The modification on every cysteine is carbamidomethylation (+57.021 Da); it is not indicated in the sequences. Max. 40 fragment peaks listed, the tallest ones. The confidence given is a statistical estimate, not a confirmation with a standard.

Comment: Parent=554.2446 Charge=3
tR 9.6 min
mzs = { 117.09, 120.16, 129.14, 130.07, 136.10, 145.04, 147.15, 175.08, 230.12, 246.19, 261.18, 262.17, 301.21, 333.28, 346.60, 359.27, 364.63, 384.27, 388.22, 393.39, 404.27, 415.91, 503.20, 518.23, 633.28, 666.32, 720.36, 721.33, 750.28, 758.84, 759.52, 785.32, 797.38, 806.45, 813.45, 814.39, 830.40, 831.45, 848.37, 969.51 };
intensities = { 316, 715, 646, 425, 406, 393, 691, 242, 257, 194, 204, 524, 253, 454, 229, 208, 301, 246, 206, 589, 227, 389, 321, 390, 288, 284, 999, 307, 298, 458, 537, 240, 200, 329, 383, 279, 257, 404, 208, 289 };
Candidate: GSSDRYFQSDNAADK (prob. 99%)
Elemental formula: C68H101N21O28
Monoisotopic mass: 1659.7125 Da
Bond coverage: 11 of 14
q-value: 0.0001
Source protein: Inosine-5'-monophosphate dehydrogenase (guaB, P0ADG8)
Organism: Escherichia coli
Neutral mass: 1659.712 Da
Stretches of unproven order: G1-S2, S3-R5
Labelled peaks: 147.15: y1, 262.17: y2, 333.28: y3, 404.27: y4, 518.23: y5, 633.28: y6, 720.36: y7, 848.37: y8, 758.84: y13++, 145.04: b2, 503.20: b5, 666.32: b6, 813.45: b7, 129.14: y1-H2O, 830.40: y8-H2O, 117.09: a2, 120.16: imm F, 136.10: imm Y, 721.33: y7 isotope

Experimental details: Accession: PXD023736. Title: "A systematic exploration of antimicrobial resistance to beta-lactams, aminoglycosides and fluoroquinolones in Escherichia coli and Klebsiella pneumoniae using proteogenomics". Sample from Escherichia coli. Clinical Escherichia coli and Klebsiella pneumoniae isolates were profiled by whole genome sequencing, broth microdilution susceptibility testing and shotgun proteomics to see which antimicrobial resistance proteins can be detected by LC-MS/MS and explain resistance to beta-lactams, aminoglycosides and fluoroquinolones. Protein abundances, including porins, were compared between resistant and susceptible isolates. Sample details: material: cell pellet; medium: Mueller-Hinton II broth; time: overnight culture. The enzyme used for digestion was trypsin. Acquired on Orbitrap Fusion Lumos with HCD. Low-resolution MS/MS; allow 0.5 m/z on fragment masses.